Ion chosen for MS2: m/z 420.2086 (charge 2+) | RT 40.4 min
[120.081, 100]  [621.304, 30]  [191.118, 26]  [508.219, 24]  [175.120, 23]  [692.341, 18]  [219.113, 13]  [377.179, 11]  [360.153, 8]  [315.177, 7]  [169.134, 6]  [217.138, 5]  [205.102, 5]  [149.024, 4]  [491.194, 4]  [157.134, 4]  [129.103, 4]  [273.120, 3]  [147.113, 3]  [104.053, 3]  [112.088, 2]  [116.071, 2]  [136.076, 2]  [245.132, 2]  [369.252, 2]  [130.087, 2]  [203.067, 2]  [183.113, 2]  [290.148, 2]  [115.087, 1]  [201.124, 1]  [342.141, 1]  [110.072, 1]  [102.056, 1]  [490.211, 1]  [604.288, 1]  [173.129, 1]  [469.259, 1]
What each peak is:
y1+ +R: 175.12
y2+ +D: 290.15
y3+ +S: 377.18
y4+ +M: 508.22
y5+ +L: 621.30
y6+ +A: 692.34
b2+ +FA: 219.11
y2-NH3+: 273.12
y3-NH3+: 360.15
y4-H2O+: 490.21
y4-NH3+: 491.19
a2+: 191.12
internal SD: 203.07
internal LM-CO: 217.14
internal LM: 245.13
immonium M: 104.05
immonium R-NH3: 112.09
immonium F: 120.08
Possible identities:
#1 FALMSDR (secure, 99%)
Molecular formula: C36H58N10O11S
Theoretical neutral mass: 838.4007 Da
Error: +2.3 ppm
Source protein: ABC transporter, solute-binding protein (FUT82_03110, A0A0B7GVX3)
Measured neutral mass: 838.403 Da
Residues the ladder does not order: none

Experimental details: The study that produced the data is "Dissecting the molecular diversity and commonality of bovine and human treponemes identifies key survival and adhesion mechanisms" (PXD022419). The sample: material: cell pellet. Enzyme used for proteolysis: trypsin. Data acquired on Q Exactive.